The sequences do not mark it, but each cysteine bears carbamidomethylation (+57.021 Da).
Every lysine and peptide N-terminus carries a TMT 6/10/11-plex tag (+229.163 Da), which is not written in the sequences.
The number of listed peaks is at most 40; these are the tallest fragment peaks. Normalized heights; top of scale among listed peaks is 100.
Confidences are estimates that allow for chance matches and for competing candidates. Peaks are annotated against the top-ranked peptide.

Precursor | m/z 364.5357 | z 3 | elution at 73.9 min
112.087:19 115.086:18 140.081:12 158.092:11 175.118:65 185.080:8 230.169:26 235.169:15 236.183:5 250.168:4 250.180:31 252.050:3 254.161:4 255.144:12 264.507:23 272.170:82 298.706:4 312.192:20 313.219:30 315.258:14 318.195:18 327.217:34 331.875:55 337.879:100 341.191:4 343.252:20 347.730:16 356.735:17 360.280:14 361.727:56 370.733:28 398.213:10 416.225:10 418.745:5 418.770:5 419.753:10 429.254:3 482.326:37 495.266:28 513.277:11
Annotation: imm R-NH3 at 112.087, y1-NH3+ at 158.092, y1+ at 175.118, whole tag at 230.169, b2++ at 250.180, y2-H2O+ at 254.161, y2-NH3+ at 255.144, y2+ at 272.170, b3++ at 298.706, a1+ at 315.258, b4++ at 327.217, precursor-H3PO4+++ at 331.875, y3-H3PO4+ at 341.191, b1+ at 343.252, b5-H3PO4++ at 361.727, y4-H3PO4+ at 398.213, b2-NH3+ at 482.326, y5-H3PO4+ at 495.266
Peptide: LRPGS(+79.97)PR
ID confidence: almost certain
Could also be: nothing close
Modifications: phosphorylation on S5
Precursor error: +0.1 ppm
Matched intensity: 58%
Bond coverage: 6 of 6
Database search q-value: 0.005
Order taken from the database: none

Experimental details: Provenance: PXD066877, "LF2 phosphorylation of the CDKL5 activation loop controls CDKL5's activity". The sample originates from Chlamydomonas reinhardtii. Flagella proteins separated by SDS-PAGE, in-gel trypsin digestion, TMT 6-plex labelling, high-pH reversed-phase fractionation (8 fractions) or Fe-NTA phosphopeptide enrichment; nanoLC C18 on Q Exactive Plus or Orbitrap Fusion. Sample conditions: method: TMT 6-plex, Q Exactive Plus. Proteolysis was carried out with trypsin. Fragmentation type: HCD.